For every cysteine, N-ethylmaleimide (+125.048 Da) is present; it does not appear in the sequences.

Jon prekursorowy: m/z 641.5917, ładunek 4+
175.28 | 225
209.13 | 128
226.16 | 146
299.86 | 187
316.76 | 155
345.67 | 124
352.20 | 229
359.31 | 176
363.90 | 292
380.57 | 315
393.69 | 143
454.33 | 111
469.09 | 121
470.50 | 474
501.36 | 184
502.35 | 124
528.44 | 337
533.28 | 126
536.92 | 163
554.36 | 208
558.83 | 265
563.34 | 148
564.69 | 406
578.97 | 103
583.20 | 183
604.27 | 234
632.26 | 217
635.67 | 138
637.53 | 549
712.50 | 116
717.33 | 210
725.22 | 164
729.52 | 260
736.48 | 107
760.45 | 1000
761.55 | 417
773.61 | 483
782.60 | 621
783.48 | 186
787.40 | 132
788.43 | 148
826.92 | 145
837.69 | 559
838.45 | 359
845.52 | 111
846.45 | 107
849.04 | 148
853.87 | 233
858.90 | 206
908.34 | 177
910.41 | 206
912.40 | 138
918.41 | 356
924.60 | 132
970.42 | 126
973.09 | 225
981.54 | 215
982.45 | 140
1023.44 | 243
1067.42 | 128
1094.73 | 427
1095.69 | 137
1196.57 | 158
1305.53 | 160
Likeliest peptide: [Acetyl]-YRLEVGIQAMEHLIHVLQTDR
Certainty: strong, 85%
Competing matches: something else, very weak, 15%
Formula: C113H183N33O33S; Mass error: +0.0 ppm; Intensity explained: 35%; Bond coverage: 11 of 20; Measured neutral mass: 2562.338 Da; Residues whose order the peaks leave open: Y1-E4, Q8-A9, M10-H12, I14-V16, T19-D20
Identified fragments:
175.28 | 225 = y1
209.13 | 128 = ?
226.16 | 146 = ?
299.86 | 187 = ?
316.76 | 155 = y5 2+
345.67 | 124 = ?
352.20 | 229 = b5 2+
359.31 | 176 = ?
363.90 | 292 = ?
380.57 | 315 = b6 2+
393.69 | 143 = ?
454.33 | 111 = ?
469.09 | 121 = ?
470.50 | 474 = ?
501.36 | 184 = b8 2+ or y4-H2O
502.35 | 124 = ?
528.44 | 337 = b13 3+
533.28 | 126 = ?
536.92 | 163 = b9 2+
554.36 | 208 = ?
558.83 | 265 = ?
563.34 | 148 = ?
564.69 | 406 = y14 3+
578.97 | 103 = ?
583.20 | 183 = ?
604.27 | 234 = b4
632.26 | 217 = y5
635.67 | 138 = ?
637.53 | 549 = ?
712.50 | 116 = ?
717.33 | 210 = ?
725.22 | 164 = b18 3+
729.52 | 260 = ?
736.48 | 107 = ?
760.45 | 1000 = b6
761.55 | 417 = b6 M+1
773.61 | 483 = ?
782.60 | 621 = ?
783.48 | 186 = ?
787.40 | 132 = ?
788.43 | 148 = ?
826.92 | 145 = ?
837.69 | 559 = ?
838.45 | 359 = ?
845.52 | 111 = ?
846.45 | 107 = ?
849.04 | 148 = ?
853.87 | 233 = ?
858.90 | 206 = ?
908.34 | 177 = ?
910.41 | 206 = ?
912.40 | 138 = ?
918.41 | 356 = ?
924.60 | 132 = ?
970.42 | 126 = ?
973.09 | 225 = ?
981.54 | 215 = y8
982.45 | 140 = y8 M+1
1023.44 | 243 = b17 2+
1067.42 | 128 = ?
1094.73 | 427 = y9
1095.69 | 137 = y9 M+1
1196.57 | 158 = ?
1305.53 | 160 = ?

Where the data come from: Species listed for the study: Homo sapiens and Mus musculus. Experimental condition: extract: in-gel tryptic digest. The digestion used trypsin. The instrument in this experiment was Orbitrap Fusion Lumos; ions were fragmented by HCD. Low-resolution MS/MS; allow 0.5 m/z on fragment masses.